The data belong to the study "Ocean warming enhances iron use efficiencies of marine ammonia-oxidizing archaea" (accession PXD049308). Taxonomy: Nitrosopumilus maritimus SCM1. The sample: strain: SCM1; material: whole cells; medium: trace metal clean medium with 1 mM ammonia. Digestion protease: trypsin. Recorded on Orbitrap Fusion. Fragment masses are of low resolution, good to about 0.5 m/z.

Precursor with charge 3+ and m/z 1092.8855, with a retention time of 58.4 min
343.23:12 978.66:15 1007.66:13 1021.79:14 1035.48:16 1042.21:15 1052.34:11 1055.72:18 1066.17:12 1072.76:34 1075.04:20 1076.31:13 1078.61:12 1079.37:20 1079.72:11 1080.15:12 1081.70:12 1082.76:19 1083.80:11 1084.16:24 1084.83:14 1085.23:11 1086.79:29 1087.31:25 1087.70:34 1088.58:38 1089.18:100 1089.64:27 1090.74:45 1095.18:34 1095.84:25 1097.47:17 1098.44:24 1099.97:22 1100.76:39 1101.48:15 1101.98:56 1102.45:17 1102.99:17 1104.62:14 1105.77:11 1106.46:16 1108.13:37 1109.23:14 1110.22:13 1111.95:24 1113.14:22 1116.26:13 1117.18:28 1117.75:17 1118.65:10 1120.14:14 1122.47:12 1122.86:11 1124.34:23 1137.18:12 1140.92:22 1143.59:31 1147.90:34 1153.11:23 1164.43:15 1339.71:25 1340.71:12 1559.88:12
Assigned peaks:
1090.74	b20++
1339.71	y13
1055.72	b19++
1042.21	y20-H2O++
1340.71	y13 iso1
1078.61	y10-H2O
Ranked matches:
1) LVPIEWTHLSGVNYNTIGDAGEEFLSSISK, toss-up, 60%
Neutral mass: 3275.635 Da